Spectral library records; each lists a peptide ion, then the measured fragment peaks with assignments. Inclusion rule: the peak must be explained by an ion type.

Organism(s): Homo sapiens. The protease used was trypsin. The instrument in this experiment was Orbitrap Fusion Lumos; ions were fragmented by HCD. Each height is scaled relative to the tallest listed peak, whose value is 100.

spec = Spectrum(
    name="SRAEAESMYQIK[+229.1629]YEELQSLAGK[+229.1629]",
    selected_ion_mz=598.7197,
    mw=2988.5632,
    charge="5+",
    mz_values=np.array([136.076, 230.170, 242.150, 292.129, 293.114, 376.276, 422.156, 433.298, 444.221, 471.349, 504.335, 515.258, 617.419, 644.300, 650.370, 703.338, 704.450, 713.321, 731.332, 762.467, 779.413, 812.422, 834.376, 862.371, 893.953, 958.475, 1022.994, 1025.435, 1153.490]),
    intensity_values=np.array([48, 22, 5, 11, 6, 21, 7, 88, 8, 6, 100, 9, 13, 17, 7, 6, 23, 18, 34, 5, 13, 20, 17, 49, 5, 9, 18, 11, 11]),
    assignment=["imm Y", "whole tag", "internal-QI", "internal-YQ", "internal-YE", "y1", "internal-YEE", "y2", "b4", "internal-IK[+229.1629]", "y3", "b5", "y4", "b6", "internal-K[+229.1629]YE", "a7", "y5", "b7-H2O", "b7", "internal-YQIK[+229.1629]", "internal-K[+229.1629]YEE", "b12^2", "a8", "b8", "b13^2", "b14^2", "b15^2", "b9", "b10"]
)
Assignment confidence: secure, 99%

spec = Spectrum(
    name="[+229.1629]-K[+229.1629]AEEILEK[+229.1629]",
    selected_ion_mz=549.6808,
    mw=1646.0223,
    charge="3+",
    mz_values=np.array([230.170, 376.276, 394.258, 458.780, 505.319, 515.322, 515.823, 571.863, 572.366, 618.403, 636.388, 636.885, 731.483, 916.550]),
    intensity_values=np.array([100, 71, 40, 100, 50, 43, 46, 22, 30, 52, 20, 25, 24, 23]),
    assignment=["whole tag", "y1", "b3^2", "b4^2", "y2", "b5^2", "b5^2+i", "b6^2", "b6^2+i", "y3", "b7^2", "b7^2+i", "y4", "b4"]
)
Assignment confidence: secure, 99%

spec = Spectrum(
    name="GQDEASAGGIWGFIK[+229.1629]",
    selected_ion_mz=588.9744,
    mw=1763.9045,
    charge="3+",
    mz_values=np.array([120.081, 159.092, 169.061, 186.087, 230.170, 244.108, 245.077, 273.120, 284.088, 301.115, 316.114, 376.276, 391.178, 431.755, 489.360, 636.427, 693.449, 773.305, 868.376, 879.526]),
    intensity_values=np.array([38, 53, 8, 9, 21, 6, 6, 4, 7, 6, 5, 100, 4, 4, 70, 30, 67, 4, 3, 28]),
    assignment=["imm F", "imm W", "b2-NH3", "b2", "whole tag", "internal-WG", "internal-DE", "a3", "b3-NH3", "b3", "internal-DEA", "y1", "internal-WGF", "y5-NH3^2", "y2", "y3", "y4", "b9", "b10-H2O", "y5"]
)
Assignment confidence: secure, 99%

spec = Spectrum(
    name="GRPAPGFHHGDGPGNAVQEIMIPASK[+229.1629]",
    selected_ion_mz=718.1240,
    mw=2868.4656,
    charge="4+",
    mz_values=np.array([197.104, 230.170, 258.108, 316.202, 376.276, 463.309, 485.561, 509.241, 509.575, 534.346, 631.398, 670.817, 727.838, 728.339, 744.482, 754.840, 763.355, 763.858, 804.376, 812.892, 813.392, 820.420, 875.519, 876.925, 877.423, 941.440, 941.942, 1129.529]),
    intensity_values=np.array([7, 19, 12, 13, 9, 19, 14, 12, 14, 17, 100, 5, 19, 26, 9, 5, 34, 45, 5, 22, 29, 9, 5, 9, 15, 16, 29, 9]),
    assignment=["b2-NH3", "whole tag", "internal-QE", "y4^2", "y1", "y2", "b15^3", "b16^3", "b16^3+i", "y3", "y4", "b14^2", "b15^2", "b15^2+i", "y5", "b16-NH3^2", "b16^2", "b16^2+i", "b17-NH3^2", "b17^2", "b17^2+i", "b8", "y6", "b18^2", "b18^2+i", "b19^2", "b19^2+i", "b11"]
)
Assignment confidence: secure, 99%